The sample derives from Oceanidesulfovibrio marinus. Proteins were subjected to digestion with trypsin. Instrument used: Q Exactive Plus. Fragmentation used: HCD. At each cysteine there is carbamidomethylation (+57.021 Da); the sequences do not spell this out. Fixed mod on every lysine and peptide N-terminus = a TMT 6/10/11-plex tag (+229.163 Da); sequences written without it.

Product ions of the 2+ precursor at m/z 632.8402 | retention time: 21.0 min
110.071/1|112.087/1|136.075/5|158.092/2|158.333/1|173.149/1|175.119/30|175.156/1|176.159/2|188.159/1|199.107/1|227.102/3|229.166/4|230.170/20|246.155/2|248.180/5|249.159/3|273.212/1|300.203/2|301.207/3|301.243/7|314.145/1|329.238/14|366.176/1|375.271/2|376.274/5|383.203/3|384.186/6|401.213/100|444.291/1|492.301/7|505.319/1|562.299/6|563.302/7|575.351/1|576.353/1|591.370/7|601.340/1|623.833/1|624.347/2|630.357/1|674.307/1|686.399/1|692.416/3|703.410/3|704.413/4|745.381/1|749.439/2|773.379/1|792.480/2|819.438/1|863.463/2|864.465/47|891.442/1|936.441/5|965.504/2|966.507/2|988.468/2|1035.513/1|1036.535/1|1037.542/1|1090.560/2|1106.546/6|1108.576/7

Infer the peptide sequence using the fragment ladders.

A neutral mass of 1263.666 Da follows from the precursor at m/z 632.8402 with charge 2+.

Take water plus a proton (19.018) as the start and read the y series from the C-terminus:
y1 175.119: +156.101 = R
y3 401.213: +226.094 = a gap (could be E + P, in either order)
y? 674.307: +273.094 = a gap (could be S + W, in either order)
y? 773.379: +99.072 = V
y? 936.441: +163.062 = Y
End of the y ladder to MH+: 328.23 = V with the terminal +229.16

b ladder, starting at 1.007 for a proton, read from the N-terminus:
b1 329.238: +328.231 = V with the terminal +229.16
b2 492.301: +163.063 = Y
b3 591.370: +99.069 = V
b4 692.416: +101.046 = T
b5 749.439: +57.023 = G
b6 864.465: +115.026 = D
b8 1090.560: +226.095 = a gap (could be E + P, in either order)
From the end of the b ladder to the whole peptide (MH+, less water): 156.10 = R

Result: VYVTGD<gap 226.095>R, incomplete where a mass is shown.

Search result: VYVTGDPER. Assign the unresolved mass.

PE accounts for the 226.095 gap (calc. 226.095).
Total: 1263.666 Da calculated, 1263.666 Da from the precursor.

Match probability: 99%
Explained peaks: 112.087 (Imm-R-NH3), 136.075 (Imm-Y), 158.092 (y1-NH3), 175.119 (y1), 199.107 (internal PE-CO), 227.102 (internal PE), 230.170 (intact tag), 301.243 (a1), 329.238 (b1), 383.203 (y3-H2O), 384.186 (y3-NH3), 401.213 (y3), 492.301 (b2), 591.370 (b3), 623.833 (precursor-H2O(2+)), 674.307 (y6), 692.416 (b4), 749.439 (b5), 773.379 (y7), 864.465 (b6), 936.441 (y8), 1090.560 (b8)